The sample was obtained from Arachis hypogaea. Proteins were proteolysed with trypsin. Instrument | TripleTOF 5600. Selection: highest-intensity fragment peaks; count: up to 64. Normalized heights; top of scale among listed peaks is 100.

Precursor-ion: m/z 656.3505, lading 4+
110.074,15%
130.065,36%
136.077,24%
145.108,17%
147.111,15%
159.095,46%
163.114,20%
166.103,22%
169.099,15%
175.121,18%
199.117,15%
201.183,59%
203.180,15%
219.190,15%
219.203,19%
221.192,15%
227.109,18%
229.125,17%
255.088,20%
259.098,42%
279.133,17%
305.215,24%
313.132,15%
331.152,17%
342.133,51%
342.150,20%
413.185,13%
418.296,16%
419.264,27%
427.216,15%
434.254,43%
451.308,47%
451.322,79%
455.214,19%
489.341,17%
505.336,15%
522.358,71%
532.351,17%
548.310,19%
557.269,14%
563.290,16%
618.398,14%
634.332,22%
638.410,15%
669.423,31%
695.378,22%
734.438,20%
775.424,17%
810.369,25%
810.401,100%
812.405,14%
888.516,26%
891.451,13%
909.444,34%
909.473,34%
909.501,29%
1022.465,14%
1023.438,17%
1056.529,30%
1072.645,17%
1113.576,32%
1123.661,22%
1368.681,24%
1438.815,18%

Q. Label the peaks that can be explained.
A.
| m/z | ion |
|---|---|
| 451.322 | y1 +K(itraq8) |
| 522.358 | y2 +A |
| 669.423 | y3 +F |
| 434.254 | b1 +(itraq8)-E |
| 548.310 | b2 +N |
| 695.378 | b3 +F |
| 810.401 | b4 +D |
| 909.473 | b5 +V |
| 1056.529 | b6 +F |
| 1113.576 | b7 +G |
| 505.336 | y2-NH3 |
| 775.424 | y11-NH3++ |
| 891.451 | b5-H2O |
| 1368.681 | b9-H2O |
| 342.133 | PED internal |
| 455.214 | IPED internal |
| 159.095 | immonium W |
| 305.215 | whole tag |

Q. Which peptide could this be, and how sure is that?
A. (itraq8)-ENFDVFGWSIPEDLFAK(itraq8)
Posterior probability: 99%